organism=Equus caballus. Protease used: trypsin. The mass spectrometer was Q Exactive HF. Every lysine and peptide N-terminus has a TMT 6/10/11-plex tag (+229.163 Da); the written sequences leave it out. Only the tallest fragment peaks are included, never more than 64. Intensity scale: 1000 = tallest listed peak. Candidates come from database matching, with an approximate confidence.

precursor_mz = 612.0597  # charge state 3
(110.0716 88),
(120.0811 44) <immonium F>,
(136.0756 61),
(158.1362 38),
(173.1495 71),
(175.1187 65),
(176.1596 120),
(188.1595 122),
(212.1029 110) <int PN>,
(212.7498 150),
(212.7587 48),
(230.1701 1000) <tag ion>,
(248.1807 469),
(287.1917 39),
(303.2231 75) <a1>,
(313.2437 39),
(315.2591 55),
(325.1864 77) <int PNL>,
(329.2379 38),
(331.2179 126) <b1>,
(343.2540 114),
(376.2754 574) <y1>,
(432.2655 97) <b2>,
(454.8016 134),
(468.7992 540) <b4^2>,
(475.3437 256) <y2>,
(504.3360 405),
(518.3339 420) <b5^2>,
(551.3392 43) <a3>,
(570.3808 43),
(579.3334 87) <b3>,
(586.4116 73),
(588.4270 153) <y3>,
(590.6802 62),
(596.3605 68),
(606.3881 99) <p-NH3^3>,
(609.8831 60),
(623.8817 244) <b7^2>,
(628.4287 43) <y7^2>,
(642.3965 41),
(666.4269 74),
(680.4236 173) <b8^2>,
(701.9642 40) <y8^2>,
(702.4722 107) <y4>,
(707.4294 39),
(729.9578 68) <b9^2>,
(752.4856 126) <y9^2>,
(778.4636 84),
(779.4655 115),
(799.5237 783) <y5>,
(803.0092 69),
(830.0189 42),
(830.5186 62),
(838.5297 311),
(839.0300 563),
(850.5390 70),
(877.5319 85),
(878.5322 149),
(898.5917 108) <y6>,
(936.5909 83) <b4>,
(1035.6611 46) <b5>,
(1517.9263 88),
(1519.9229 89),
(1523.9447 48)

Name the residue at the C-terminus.
Lysine (K).

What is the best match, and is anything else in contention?
TTFKVPNLVK - 99%